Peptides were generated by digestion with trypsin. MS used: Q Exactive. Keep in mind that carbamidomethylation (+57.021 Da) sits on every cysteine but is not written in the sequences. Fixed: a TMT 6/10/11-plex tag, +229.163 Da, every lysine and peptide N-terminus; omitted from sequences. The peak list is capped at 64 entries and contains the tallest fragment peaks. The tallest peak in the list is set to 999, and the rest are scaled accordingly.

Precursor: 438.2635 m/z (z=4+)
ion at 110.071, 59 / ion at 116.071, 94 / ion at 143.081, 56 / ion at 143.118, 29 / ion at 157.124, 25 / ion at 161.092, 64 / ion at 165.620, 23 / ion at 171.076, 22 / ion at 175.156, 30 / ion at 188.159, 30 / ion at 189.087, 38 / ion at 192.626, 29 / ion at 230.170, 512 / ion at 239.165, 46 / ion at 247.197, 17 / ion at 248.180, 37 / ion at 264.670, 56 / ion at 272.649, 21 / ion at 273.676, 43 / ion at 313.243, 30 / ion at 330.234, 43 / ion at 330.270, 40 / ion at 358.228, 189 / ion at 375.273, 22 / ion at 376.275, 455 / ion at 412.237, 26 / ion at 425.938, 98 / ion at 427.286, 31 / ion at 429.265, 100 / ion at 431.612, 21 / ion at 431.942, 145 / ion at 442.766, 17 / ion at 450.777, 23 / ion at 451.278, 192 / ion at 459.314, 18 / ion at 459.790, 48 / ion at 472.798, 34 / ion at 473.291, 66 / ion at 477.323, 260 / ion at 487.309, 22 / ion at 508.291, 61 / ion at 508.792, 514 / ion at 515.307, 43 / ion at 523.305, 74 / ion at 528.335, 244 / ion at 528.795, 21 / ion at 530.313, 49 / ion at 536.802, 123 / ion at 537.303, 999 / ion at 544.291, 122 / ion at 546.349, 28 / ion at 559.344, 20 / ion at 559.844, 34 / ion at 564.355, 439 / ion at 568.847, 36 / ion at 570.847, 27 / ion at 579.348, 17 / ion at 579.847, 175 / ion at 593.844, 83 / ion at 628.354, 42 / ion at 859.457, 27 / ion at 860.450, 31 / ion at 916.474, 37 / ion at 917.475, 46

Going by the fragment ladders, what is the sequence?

The neutral mass is 1749.025 Da for the 4+ precursor at m/z 438.2635.

y-ion ladder, read starting at the C-terminus, from H2O plus a proton (19.018):
y1 376.275: +357.257 = K(+229.16)
y2 477.323: +101.048 = T
y3 564.355: +87.032 = S
Last y -> MH+ (whole peptide): 1185.68 = residues not identified by this step

From a start of one proton (1.007), the b ions read from the N-terminal end:
b1 358.228: +357.221 = Q with the terminal +229.16
b2 429.265: +71.037 = A
b3 544.291: +115.026 = D

Joining the ladders at b 544.291 and y 564.355: 642.39 = residues not identified by this step

Putting the steps together: QAD(642.39 Da)STK. This is not a full sequence.

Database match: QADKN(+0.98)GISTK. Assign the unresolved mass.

- K(+229.16)N(+0.98)GI: calculated 642.390, observed 642.39
Total: 1749.024 Da calculated, 1749.025 Da from the precursor.

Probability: 0.98
Matched peaks:
- 161.092: ST-CO internal
- 171.076: ST-H2O internal
- 189.087: ST internal
- 230.170: whole tag
- 239.165: y2²⁺
- 273.676: y3-H2O²⁺
- 330.234: a1
- 358.228: b1
- 376.275: y1
- 412.237: b2-NH3
- 429.265: b2
- 442.766: b4-NH3²⁺
- 451.278: b4²⁺
- 459.314: y2-H2O
- 473.291: DK internal
- 477.323: y2
- 508.792: b5²⁺
- 528.795: b6-NH3²⁺
- 530.313: KN(+0.98)G internal
- 537.303: b6²⁺
- 544.291: b3
- 546.349: y3-H2O
- 564.355: y3
- 593.844: b7²⁺
- 628.354: b8-H2O²⁺